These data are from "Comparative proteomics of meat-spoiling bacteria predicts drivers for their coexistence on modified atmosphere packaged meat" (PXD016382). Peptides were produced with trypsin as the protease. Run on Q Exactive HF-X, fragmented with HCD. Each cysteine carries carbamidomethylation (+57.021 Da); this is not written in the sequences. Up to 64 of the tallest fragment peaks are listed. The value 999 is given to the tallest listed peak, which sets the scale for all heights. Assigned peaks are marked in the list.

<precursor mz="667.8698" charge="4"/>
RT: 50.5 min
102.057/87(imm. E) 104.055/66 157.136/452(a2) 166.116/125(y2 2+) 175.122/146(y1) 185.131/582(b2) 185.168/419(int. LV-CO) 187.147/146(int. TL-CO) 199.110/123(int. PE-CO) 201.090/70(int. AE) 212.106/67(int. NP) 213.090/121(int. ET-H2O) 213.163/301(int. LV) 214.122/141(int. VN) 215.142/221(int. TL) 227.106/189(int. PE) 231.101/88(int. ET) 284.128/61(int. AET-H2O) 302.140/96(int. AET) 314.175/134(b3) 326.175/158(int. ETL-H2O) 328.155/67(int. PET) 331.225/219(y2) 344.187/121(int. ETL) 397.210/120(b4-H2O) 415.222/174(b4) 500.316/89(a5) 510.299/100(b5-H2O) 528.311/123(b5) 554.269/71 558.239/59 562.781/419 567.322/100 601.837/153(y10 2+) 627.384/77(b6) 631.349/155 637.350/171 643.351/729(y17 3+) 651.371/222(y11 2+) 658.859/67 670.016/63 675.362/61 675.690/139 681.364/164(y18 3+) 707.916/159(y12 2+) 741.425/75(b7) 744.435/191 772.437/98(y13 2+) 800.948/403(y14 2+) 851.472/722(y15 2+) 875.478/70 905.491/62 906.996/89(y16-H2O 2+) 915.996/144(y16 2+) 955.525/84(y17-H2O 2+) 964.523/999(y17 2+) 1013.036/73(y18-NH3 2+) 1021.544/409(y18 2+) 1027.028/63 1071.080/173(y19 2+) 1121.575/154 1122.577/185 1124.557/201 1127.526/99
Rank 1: LAETLVNPETGEIVASKDEILDRR
How sure: firm
Modified residues: none; Molecular formula: C114H194N32O41; Precursor mass error: +15.8 ppm; Matched intensity: 80%; Bonds covered: 15 of 23; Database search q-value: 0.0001; Protein's organism: Brochothrix thermosphacta; Precursor neutral mass: 2667.450 Da